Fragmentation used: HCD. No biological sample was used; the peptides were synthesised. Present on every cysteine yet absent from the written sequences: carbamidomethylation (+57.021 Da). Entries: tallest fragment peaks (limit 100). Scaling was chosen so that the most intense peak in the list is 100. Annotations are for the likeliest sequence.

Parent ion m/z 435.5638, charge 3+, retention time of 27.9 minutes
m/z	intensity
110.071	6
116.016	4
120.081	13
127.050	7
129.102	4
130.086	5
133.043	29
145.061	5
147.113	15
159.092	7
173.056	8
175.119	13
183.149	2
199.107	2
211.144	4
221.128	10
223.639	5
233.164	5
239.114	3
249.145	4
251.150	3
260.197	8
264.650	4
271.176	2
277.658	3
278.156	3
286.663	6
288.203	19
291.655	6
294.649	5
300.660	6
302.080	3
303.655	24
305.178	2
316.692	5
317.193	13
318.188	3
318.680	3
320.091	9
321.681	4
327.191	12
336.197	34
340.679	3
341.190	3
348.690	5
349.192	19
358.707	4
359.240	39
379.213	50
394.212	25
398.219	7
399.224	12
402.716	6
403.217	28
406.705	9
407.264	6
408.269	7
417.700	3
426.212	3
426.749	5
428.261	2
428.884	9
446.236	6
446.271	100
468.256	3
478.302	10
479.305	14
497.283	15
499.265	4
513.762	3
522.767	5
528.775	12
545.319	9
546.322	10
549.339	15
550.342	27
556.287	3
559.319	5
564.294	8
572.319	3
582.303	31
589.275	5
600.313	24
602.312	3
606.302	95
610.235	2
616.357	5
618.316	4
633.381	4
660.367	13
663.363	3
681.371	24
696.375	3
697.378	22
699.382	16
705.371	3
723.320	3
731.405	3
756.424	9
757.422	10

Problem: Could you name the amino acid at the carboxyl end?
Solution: R, that is, arginine.

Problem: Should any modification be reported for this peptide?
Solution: None to report.

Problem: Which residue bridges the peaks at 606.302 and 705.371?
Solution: The spacing comes out at 99.069. That corresponds to valine (V), residue mass 99.068.

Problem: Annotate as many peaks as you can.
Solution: {"175.12": "y1", "288.20": "y2", "359.24": "y3", "446.27": "y4", "223.64": "y4^2+", "606.30": "y5", "303.66": "y5^2+", "705.37": "y6", "522.77": "y9^2+", "398.22": "b3", "499.27": "b4", "600.31": "b5", "300.66": "b5^2+", "699.38": "b6", "271.18": "y2-NH3", "428.26": "y4-H2O", "589.28": "y5-NH3", "294.65": "y5-H2O^2+", "513.76": "y9-H2O^2+", "582.30": "b5-H2O", "291.66": "b5-H2O^2+", "681.37": "b6-H2O", "341.19": "b6-H2O^2+", "233.16": "a2", "572.32": "a5", "239.11": "int. HT", "251.15": "int. IH", "110.07": "Imm-H", "120.08": "Imm-F", "133.04": "Imm-C(cam)"}

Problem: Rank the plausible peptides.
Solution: FIHTTVCSAIR (prob. 99%)